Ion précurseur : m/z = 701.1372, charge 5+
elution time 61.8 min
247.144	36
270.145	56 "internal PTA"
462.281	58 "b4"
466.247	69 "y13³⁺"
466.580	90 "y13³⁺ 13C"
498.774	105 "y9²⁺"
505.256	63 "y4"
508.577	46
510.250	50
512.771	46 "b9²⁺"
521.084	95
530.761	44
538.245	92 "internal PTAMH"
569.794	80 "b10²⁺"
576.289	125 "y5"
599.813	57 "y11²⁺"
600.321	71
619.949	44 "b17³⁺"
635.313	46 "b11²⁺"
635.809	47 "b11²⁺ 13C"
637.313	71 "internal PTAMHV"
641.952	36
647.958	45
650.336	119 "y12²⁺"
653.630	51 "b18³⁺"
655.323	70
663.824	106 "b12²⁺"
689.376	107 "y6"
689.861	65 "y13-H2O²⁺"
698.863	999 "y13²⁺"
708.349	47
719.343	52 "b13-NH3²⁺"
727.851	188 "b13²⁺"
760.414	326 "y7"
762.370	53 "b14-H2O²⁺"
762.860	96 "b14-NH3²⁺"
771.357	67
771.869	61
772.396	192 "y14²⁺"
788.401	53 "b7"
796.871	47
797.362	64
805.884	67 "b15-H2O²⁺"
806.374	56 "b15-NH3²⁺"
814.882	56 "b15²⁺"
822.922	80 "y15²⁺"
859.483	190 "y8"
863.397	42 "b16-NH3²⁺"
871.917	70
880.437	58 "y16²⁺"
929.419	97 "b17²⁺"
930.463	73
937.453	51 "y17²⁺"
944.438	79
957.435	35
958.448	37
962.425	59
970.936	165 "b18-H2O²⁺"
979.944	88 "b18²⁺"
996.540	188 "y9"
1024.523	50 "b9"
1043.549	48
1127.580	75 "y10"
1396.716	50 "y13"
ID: KPVHPNDHVNMGQSSNDTFPTAMHVAIAMQAR
Conf.: 99%
Modified residues: none | Precursor error: -0.1 ppm | Intensity explained: 80% | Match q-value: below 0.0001 | From protein: Fumarate hydratase class II (fumC, A1B3A9) | Residues: 127-158 | Stretches of unproven order: K1-H4, P5-D7, H8-V9, M29-R32

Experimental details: The sample was prepared from Paracoccus denitrificans SD1. Sample conditions: material: cells. enzyme=trypsin. Instrument and fragmentation method: Orbitrap Exploris 480, HCD.